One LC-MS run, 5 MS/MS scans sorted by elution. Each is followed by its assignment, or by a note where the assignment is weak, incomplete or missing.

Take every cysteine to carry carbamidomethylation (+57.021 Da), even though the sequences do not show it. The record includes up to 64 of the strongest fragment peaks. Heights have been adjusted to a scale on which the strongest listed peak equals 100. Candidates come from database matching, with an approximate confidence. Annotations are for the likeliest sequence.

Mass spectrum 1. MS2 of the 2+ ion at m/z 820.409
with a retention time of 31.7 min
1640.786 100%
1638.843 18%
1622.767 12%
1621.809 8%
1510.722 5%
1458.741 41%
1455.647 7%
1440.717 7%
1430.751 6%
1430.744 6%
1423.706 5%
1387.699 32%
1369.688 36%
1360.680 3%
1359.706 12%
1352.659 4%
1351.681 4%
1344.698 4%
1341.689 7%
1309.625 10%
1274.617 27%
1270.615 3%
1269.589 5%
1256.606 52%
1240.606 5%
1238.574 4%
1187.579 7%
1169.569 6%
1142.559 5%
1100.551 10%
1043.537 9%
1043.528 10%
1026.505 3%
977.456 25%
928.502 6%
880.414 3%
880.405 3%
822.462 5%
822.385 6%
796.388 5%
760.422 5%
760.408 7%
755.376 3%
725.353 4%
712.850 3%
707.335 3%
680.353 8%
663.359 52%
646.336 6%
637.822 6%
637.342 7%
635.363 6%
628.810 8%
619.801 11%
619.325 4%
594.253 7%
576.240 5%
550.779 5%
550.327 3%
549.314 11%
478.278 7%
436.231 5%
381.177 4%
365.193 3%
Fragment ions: -
Best match: unknown

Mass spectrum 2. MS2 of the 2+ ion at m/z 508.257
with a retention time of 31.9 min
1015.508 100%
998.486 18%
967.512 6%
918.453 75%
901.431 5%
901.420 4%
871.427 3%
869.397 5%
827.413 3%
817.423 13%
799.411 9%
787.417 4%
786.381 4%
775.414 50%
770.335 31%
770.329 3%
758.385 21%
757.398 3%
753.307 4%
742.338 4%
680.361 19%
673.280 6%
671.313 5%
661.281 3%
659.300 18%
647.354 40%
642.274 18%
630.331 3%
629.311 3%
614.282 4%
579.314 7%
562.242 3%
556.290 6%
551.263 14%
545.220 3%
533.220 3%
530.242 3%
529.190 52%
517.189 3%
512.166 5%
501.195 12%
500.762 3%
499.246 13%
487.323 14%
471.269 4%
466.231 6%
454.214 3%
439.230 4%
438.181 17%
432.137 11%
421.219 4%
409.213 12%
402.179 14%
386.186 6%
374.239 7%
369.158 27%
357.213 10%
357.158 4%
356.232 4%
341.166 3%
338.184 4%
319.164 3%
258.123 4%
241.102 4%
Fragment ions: -
Best match: unknown

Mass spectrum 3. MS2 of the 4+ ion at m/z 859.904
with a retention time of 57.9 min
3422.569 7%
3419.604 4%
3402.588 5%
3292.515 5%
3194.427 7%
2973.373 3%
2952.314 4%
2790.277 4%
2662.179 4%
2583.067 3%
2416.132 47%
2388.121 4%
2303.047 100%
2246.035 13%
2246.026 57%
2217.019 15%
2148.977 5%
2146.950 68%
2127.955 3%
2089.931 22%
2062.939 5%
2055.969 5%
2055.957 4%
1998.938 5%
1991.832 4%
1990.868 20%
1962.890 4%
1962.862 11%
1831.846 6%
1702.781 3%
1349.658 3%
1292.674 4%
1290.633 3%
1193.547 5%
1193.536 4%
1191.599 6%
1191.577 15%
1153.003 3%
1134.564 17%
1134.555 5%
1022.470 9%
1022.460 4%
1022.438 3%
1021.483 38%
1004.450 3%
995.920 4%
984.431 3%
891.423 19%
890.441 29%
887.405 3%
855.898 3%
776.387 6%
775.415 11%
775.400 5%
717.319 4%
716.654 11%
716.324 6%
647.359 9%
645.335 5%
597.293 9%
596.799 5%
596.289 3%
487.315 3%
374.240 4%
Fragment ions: -
Best match: no reliable match

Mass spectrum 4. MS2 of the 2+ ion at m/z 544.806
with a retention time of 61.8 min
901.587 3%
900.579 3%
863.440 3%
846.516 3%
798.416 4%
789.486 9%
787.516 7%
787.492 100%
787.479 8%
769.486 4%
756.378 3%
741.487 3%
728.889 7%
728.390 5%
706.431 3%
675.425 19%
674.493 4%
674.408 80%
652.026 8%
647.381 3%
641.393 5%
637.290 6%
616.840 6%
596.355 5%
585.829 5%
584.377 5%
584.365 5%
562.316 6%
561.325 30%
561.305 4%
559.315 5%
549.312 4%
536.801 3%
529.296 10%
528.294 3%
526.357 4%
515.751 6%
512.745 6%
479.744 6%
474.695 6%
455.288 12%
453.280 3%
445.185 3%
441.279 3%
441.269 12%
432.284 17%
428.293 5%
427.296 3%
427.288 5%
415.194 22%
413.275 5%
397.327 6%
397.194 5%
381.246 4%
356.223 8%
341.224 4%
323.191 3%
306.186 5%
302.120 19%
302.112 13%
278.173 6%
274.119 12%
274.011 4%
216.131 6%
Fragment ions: -
Best match: no confident match

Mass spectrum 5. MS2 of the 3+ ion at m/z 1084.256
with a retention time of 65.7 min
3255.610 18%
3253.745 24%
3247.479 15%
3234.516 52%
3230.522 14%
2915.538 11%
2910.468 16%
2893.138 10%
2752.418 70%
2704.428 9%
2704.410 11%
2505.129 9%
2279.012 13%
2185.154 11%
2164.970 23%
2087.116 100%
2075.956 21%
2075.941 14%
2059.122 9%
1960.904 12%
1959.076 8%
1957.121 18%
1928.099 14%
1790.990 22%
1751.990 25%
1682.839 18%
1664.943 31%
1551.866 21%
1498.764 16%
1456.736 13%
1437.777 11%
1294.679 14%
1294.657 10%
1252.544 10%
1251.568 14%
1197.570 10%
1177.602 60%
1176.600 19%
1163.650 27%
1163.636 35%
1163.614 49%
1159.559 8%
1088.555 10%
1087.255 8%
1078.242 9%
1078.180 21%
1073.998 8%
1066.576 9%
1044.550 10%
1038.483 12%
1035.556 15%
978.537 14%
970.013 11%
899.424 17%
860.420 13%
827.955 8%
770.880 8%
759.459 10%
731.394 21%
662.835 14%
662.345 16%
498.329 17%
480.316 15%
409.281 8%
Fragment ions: -
Best match: no reliable match
Several fragments fit a peptide of similar m/z: LILSAPLGSNKTEINLSGFMPGSYIVAVETK [z=3] - b5 498.329, y7 759.459, y10 1066.576, y11 1163.636, y12 1294.679, y14 1498.764, b15 1551.866, b17 1751.990, b20 2087.116, y26 2752.418

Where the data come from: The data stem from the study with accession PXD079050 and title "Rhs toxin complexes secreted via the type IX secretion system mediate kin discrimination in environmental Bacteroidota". The analysed material came from Chryseobacterium nematophagum. Recorded for this sample: material: culture supernatant (secreted proteins); genotype: wild type; time: overnight culture; extract: TCA precipitation. Digested with trypsin. The measurements were made on timsTOF HT.